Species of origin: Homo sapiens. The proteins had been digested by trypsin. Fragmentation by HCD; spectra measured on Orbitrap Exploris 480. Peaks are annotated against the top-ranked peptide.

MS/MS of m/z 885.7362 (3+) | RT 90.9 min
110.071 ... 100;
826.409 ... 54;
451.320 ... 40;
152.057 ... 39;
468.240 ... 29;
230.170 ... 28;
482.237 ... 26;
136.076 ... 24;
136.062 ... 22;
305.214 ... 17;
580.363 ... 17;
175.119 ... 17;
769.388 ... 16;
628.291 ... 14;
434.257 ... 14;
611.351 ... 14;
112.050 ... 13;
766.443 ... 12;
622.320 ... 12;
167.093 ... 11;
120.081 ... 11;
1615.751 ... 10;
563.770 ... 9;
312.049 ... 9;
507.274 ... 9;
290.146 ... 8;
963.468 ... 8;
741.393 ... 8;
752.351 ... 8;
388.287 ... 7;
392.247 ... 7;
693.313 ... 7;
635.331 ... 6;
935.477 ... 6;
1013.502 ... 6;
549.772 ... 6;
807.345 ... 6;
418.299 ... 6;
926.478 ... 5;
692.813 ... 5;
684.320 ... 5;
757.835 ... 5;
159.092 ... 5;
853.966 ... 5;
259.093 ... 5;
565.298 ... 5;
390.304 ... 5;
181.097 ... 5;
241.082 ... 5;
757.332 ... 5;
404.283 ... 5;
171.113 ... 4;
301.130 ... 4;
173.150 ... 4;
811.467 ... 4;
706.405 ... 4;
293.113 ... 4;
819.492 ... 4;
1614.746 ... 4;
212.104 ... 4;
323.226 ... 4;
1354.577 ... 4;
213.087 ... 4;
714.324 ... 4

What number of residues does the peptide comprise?
Its length is 16 residues.

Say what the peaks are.
451.32 = y1 +K[TMTpro], 580.36 = y2 +E, 766.44 = y3 +W, 926.48 = y4 +C[Carbamidomethyl], 1013.50 = y5 +S, 434.26 = b1 +[TMTpro]-E, 565.30 = b2 +M, 622.32 = b3 +G, 769.39 = b4 +F, 826.41 = b5 +G, 963.47 = b6 +H, 482.24 = b6(2+), 563.77 = b7(2+) +Y, 628.29 = b8(2+) +E, 692.81 = b9(2+) +E, 757.33 = b10(2+) +E, 741.39 = a4, 935.48 = a6, 241.08 = internal EE-H2O, 259.09 = internal EE, 293.11 = internal YE, 301.13 = internal HY, 110.07 = Imm-H, 120.08 = Imm-F, 136.08 = Imm-Y, 159.09 = Imm-W, 305.21 = whole tag, 693.31 = b9(2+) isotope, 757.84 = b10(2+) isotope

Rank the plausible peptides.
[TMTpro]-EMGFGHYEEEESC[Carbamidomethyl]WEK[TMTpro] [99%]

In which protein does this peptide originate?
Peptidyl-prolyl cis-trans isomerase-like 4 (PPIL4, Q8WUA2), residues 414 to 429.

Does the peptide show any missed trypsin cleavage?
Count: 0.

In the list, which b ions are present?
b1, b2, b3, b4, b5, b6, b7, b8, b9 and b10.

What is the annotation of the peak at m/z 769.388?
It is b4 at m/z 769.388: the first 4 residues (EMGF), charge 1+.